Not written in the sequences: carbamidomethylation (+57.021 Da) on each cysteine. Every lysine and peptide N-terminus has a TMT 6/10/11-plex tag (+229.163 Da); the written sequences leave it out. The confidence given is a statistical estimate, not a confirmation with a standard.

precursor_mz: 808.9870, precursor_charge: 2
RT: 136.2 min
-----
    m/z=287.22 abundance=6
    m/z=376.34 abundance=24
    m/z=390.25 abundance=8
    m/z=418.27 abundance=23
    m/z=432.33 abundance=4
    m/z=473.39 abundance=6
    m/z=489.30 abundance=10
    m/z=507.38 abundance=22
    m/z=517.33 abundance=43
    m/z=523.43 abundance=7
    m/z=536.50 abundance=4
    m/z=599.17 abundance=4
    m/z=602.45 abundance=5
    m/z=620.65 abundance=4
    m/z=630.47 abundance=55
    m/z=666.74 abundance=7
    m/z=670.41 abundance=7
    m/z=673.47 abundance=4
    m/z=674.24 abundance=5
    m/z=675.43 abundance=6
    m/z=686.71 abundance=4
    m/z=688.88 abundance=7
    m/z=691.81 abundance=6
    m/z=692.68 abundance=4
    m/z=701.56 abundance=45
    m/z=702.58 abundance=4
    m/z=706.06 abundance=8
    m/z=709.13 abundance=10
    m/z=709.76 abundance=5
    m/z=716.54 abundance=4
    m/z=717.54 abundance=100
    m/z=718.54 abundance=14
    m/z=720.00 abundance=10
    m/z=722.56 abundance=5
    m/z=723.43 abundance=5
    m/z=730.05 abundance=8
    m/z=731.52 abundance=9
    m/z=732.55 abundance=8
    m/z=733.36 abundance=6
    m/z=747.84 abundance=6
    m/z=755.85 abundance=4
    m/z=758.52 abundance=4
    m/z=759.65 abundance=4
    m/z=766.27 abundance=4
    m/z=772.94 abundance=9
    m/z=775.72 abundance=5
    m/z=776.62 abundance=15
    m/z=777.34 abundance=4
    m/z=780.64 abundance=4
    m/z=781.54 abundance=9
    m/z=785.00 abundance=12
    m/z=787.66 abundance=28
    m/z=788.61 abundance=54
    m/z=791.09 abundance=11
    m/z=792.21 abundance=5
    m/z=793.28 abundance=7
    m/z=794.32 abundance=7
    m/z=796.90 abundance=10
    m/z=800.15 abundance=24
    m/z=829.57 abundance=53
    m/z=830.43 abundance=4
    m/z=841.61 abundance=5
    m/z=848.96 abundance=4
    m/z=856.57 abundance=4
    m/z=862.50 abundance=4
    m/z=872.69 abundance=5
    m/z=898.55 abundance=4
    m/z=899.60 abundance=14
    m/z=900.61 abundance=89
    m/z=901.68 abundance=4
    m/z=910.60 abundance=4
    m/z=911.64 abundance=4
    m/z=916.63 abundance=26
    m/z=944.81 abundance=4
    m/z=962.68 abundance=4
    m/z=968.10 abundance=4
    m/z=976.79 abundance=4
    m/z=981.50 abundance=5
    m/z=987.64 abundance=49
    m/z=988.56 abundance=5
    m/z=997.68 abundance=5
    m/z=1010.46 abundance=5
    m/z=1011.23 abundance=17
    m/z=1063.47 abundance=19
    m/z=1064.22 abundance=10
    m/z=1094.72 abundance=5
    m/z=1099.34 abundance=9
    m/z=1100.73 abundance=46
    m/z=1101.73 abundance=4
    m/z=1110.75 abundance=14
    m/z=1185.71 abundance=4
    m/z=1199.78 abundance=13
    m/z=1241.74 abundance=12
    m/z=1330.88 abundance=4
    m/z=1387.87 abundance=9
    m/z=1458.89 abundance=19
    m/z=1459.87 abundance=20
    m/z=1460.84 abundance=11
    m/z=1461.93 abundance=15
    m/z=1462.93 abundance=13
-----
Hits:
  GMVLAQAPIMK (99%)
Modified residues: only the fixed ones; Chemical formula: C67[13C]8H131N15[15N]2O17S2; Share of listed intensity explained: 60%; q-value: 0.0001; Measured neutral mass: 1615.959 Da; Order not shown by the fragments: none
Peak assignments: b1 (287.22); y1 (376.34); a2 (390.25); b2 (418.27); a3 or y2-H2O (489.30); y2 (507.38); b3 (517.33); b4 (630.47); a5 (673.47); b5 (701.56); b5+i (702.58); y4 (717.54); y4+i (718.54); y5 (788.61); parent-H2O²⁺ (800.15); b6 (829.57); b6+i (830.43); y6-NH3 (899.60); b7 (900.61); b7+i (901.68); y6 (916.63); y7 (987.64); y7+i (988.56); b8 (997.68); y8 (1100.73); y8+i (1101.73); b9 (1110.75); y9 (1199.78); b10 (1241.74); y10 (1330.88)

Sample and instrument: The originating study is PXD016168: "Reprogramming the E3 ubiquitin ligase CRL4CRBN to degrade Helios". organism=Homo sapiens. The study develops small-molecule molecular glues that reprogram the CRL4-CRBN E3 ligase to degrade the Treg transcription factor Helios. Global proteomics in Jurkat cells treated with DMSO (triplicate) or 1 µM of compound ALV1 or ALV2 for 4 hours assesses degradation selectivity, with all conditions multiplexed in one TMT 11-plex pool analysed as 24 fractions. Recorded for this sample: run type: fraction series; strain: Jurkat; material: cells; health: T-cell acute lymphoblastic leukemia cell line; time: 4 hours; tmt channels: vehicle (DMSO) x3, ALV1 1 µM, ALV2 1 µM; fraction: 11. Cleaved with trypsin. Instrument: Orbitrap Fusion Lumos (fragmentation by CID). Expect fragment mass errors of up to 0.5 m/z.